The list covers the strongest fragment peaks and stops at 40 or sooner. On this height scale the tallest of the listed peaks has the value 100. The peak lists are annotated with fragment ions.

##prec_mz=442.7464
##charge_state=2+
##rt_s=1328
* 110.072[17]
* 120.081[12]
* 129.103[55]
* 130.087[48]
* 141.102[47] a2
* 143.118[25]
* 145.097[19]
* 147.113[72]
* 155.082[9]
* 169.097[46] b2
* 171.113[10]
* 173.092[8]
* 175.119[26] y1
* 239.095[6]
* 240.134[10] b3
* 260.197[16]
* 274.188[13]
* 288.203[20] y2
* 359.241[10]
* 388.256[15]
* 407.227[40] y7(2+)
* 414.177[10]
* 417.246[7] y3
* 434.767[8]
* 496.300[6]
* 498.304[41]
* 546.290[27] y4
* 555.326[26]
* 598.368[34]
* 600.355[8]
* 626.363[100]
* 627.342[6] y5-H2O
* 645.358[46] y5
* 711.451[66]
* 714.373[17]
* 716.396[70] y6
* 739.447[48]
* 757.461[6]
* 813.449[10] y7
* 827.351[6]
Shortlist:
* APAVEELR	high, 99%
Monoisotopic mass: 883.4763 Da | Precursor error: +2.2 ppm | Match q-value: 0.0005 | Source protein: Probable conserved transmembrane alanine rich protein (Rv2843, I6YAE2) | Position in protein: 44-51 | Species: Mycobacterium tuberculosis | Precursor neutral mass: 883.478 Da | Residues the ladder does not order: none

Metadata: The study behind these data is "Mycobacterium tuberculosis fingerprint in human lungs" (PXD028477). The study covers Homo sapiens and Mycobacterium tuberculosis H37Rv. The sample: material: exhaled breath condensate; extract: total protein, trypsin digest. The digestion used trypsin. The spectra were recorded on Q Exactive HF-X.